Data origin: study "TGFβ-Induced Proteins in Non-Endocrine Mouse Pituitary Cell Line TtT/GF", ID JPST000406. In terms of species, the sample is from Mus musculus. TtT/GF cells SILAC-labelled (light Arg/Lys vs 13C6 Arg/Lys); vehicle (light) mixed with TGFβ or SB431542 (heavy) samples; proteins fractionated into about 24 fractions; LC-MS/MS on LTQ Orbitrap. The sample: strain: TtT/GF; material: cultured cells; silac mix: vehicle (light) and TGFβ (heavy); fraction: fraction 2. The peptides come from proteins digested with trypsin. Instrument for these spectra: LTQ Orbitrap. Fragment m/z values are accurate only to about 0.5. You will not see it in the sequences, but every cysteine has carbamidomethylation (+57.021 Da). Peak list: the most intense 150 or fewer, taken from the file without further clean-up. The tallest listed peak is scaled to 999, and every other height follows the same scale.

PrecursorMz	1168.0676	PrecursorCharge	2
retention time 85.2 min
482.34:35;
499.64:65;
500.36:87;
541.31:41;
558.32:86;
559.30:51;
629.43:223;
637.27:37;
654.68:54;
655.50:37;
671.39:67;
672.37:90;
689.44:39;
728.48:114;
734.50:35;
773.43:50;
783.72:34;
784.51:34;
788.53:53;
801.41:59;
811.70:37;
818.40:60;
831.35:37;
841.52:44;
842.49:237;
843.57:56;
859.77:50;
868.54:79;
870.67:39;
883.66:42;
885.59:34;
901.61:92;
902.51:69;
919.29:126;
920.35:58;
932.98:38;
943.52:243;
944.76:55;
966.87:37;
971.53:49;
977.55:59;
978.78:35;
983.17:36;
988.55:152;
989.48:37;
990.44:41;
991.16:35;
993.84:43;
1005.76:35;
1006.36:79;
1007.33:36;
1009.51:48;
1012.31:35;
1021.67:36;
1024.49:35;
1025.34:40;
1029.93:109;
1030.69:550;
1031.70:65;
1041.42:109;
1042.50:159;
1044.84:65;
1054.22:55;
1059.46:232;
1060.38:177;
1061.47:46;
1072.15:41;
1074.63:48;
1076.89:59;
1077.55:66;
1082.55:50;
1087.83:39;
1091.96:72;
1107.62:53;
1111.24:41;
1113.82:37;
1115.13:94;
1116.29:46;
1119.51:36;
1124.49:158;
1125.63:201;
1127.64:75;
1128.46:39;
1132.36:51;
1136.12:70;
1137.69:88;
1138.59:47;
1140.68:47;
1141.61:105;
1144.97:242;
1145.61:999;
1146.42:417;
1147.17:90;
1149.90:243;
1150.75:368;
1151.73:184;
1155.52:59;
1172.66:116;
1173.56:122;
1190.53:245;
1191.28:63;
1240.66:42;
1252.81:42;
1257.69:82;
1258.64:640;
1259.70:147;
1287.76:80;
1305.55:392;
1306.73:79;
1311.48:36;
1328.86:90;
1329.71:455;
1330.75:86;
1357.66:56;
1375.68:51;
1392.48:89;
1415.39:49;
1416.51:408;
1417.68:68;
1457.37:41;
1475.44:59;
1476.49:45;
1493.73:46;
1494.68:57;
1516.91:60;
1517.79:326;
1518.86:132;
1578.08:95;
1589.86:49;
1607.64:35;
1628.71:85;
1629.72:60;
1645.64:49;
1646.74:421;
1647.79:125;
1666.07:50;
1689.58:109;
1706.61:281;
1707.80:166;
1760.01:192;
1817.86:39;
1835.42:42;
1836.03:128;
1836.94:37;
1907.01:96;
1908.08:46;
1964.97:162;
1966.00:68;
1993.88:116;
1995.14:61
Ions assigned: 500.36 (y4); 629.43 (y5 +E); 728.48 (y6 +V); 842.49 (y7 +N); 943.52 (y8 +T); 1030.69 (y9 +S); 1145.61 (y10 +D); 1258.64 (y11 +L); 1329.71 (y12 +A); 1416.51 (y13 +S); 1517.79 (y14 +T); 1646.74 (y15 +E); 1760.01 (y16 +I); 1907.01 (y17 +F); 1993.88 (y18 +S); 689.44 (b6); 818.40 (b7 +E); 919.29 (b8 +T); 1077.55 (b10 +SA); 1190.53 (b11 +L); 1305.55 (b12 +D); 1392.48 (b13 +S); 1493.73 (b14 +T); 1836.03 (b17 +NVE); 1964.97 (b18 +E); 482.34 (y4-H2O); 1127.64 (y10-H2O); 1240.66 (y11-H2O); 558.32 (b5-H2O); 671.39 (b6-H2O); 672.37 (b6-NH3); 801.41 (b7-NH3); 901.61 (b8-H2O); 988.55 (b9-H2O); 1059.46 (b10-H2O); 1172.66 (b11-H2O); 1173.56 (b11-NH3); 1287.76 (b12-H2O); 1375.68 (b13-NH3); 1589.86 (b15-H2O); 1817.86 (b17-H2O); 843.57 (y7+i); 920.35 (b8+i); 1031.70 (y9+i); 1060.38 (b10-H2O+i); 1146.42 (y10+i); 1259.70 (y11+i); 1306.73 (b12+i); 1330.75 (y12+i); 1417.68 (y13+i); 1518.86 (y14+i); 1647.79 (y15+i); 1836.94 (b17+i); 1908.08 (y17+i); 1966.00 (b18+i)
Leading candidate: NNLSFIETSALDSTNVEEAFK(+6) [high, 99%]
Mods: a heavy SILAC label on K21; Elemental formula: C95[13C]6H157N25O38; Monoisotopic mass: 2334.1323 Da; Precursor error: -5.0 ppm; Backbone bonds with an ion: 16 of 20; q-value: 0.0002; Protein match: Ras-related protein Rab-11B (Rab11b, P46638); Position in protein: 146-166; Species: Mus musculus; Precursor neutral mass: 2334.121 Da; Order taken from the database: N1-L3, A19-K21